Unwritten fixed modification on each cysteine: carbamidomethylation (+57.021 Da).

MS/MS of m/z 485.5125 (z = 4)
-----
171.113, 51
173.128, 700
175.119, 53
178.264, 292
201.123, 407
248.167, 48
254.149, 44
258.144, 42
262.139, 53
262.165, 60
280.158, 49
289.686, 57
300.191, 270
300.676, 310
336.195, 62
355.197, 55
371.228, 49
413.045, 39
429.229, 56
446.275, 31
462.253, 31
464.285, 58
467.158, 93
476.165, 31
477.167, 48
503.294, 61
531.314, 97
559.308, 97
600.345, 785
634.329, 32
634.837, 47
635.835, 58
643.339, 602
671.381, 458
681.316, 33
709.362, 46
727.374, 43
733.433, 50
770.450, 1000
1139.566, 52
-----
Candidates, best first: {"VKPTPMPSRPSTTPSIDK": "fairly high"}
Modifications: none
Bonds covered: 5 of 17
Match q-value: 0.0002
Annotated peaks: y2 262.139; b5++ 262.165; y5++ 280.158; y12+++ 429.229; y4 462.253; y5 559.308; y12-H2O++ 634.329; y12-H2O++ isotope 634.837; y12++ 643.339
Probable second peptide in the scan: TVVAPSAVAR, charge 2, m/z 485.79; its peaks: y1 175.119; b2 201.123; b3 300.191; b4 371.228; y5 503.294; y6 600.345; y7 671.381; y8 770.450

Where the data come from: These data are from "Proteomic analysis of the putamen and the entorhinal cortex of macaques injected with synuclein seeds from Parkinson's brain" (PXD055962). Recorded for this sample: organism: Papio (baboon). The protease here was trypsin. Mass spectrometer Orbitrap Fusion Lumos, fragmentation HCD.